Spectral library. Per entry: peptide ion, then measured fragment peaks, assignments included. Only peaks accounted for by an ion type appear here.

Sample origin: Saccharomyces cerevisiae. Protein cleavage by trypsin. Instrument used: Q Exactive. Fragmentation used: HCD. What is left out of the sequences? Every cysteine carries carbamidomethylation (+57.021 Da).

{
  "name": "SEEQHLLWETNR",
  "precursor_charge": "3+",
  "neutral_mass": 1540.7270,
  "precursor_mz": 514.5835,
  "peak_list": [[159.091,53,"Imm-W"],[175.118,20,"y1"],[189.086,95,"a2"],[217.081,42,"b2"],[223.154,14,"int. HL-CO"],[251.149,16,"int. HL"],[344.655,15,"y5-NH3++"],[377.156,38,"int. EQH-H2O"],[390.208,59,"y3"],[395.166,31,"int. EQH"],[501.240,18,"y4-H2O"],[508.249,16,"int. EQHL"],[519.250,75,"y4"],[534.781,12,"y8++"],[583.245,12,"a5"],[611.241,19,"b5"],[654.327,13,"y10-H2O++"],[705.329,100,"y5"],[724.321,24,"b6"],[818.412,63,"y6"],[931.494,32,"y7"],[1068.557,14,"y8"]]
}
Conf.: 99%

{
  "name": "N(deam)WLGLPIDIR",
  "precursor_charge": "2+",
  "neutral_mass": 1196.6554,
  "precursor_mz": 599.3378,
  "peak_list": [[159.091,19,"Imm-W"],[175.119,8,"y1"],[274.117,60,"a2"],[284.102,25,"b2-H2O"],[288.202,100,"y2"],[302.113,70,"b2"],[326.171,6,"int. PID"],[415.197,5,"b3"],[472.218,23,"b4"],[613.365,60,"y5"],[783.469,63,"y7"],[896.553,42,"y8"]]
}
Conf.: 98%

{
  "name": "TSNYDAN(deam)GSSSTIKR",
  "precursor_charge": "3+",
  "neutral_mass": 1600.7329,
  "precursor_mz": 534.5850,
  "peak_list": [[136.075,72,"Imm-Y"],[145.060,13,"int. GS"],[161.091,87,"a2"],[175.118,64,"y1"],[189.086,62,"b2"],[202.081,26,"int. SN"],[250.117,81,"int. NY-CO"],[251.101,11,"int. YD-CO"],[278.112,31,"int. NY"],[279.096,45,"int. YD"],[285.117,12,"b3-H2O"],[303.128,11,"b3"],[303.212,26,"y2"],[389.722,11,"y7++"],[393.138,30,"int. NYD"],[418.234,68,"y8++"],[475.747,77,"y9++"],[511.264,50,"y10++"],[517.343,35,"y4"],[568.779,26,"y11++"],[604.375,50,"y5"],[691.407,57,"y6"],[778.438,35,"y7"],[835.459,61,"y8"],[950.486,100,"y9"],[1021.520,52,"y10"],[1136.550,34,"y11"]]
}
Conf.: 99%

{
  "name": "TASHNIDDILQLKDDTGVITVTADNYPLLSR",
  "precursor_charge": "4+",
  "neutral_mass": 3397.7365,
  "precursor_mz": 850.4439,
  "peak_list": [[136.075,17,"Imm-Y"],[173.091,9,"b2"],[173.128,20,"int. TV-CO"],[175.118,10,"y1"],[197.127,15,"int. IT-H2O"],[201.122,14,"int. TV"],[215.138,12,"int. IT"],[262.149,24,"y2"],[293.188,10,"y5++"],[375.233,10,"y3"],[511.223,10,"b5"],[585.369,100,"y5"],[717.703,10,"b20+++"],[748.429,25,"y6"],[854.357,19,"b8"],[862.473,40,"y7"],[919.445,34,"b17++"],[960.472,19,"y8-NH3"],[967.443,33,"b9"],[968.979,43,"b18++"],[977.498,63,"y8"],[1025.523,19,"b19++"],[1048.538,49,"y9"],[1067.040,20,"b20-H2O++"],[1080.526,25,"b10"],[1132.562,12,"y10-NH3"],[1149.585,80,"y10"],[1208.582,23,"b11"],[1248.647,13,"y11"],[1321.665,31,"b12"]]
}
Conf.: 99%